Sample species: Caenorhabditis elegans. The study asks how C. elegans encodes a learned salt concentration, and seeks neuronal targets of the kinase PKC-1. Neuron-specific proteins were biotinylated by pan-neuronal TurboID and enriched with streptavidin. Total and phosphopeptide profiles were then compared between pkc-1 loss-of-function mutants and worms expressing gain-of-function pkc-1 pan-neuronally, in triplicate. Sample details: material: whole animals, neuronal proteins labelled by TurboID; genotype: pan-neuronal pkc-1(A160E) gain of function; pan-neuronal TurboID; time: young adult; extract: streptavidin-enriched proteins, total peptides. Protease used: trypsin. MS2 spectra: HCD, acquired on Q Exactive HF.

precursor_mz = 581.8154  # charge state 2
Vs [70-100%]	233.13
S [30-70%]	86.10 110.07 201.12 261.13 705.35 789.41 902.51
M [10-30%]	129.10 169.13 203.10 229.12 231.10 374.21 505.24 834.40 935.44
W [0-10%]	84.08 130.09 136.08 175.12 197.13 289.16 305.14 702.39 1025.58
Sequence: M(ox)IISNQAITR (prob. 0.90)
Modifications: oxidation on M1; Molecular formula: C48H87N15O16S; Theoretical neutral mass: 1161.6176 Da; Matched intensity: 53%; Backbone bonds with an ion: 4 of 9; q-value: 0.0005; Organism: Caenorhabditis elegans; Observed mass: 1161.616 Da; Order not shown by the fragments: M1-I2, N5-T9
Peak labels: 233.13 = a(2); 902.51 = y(8); 201.12 = int. IS; 86.10 = immonium L/I; 261.13 = b(2); 374.21 = b(3); 702.39 = y(6); 175.12 = y(1); 197.13 = b(2)-CH4SO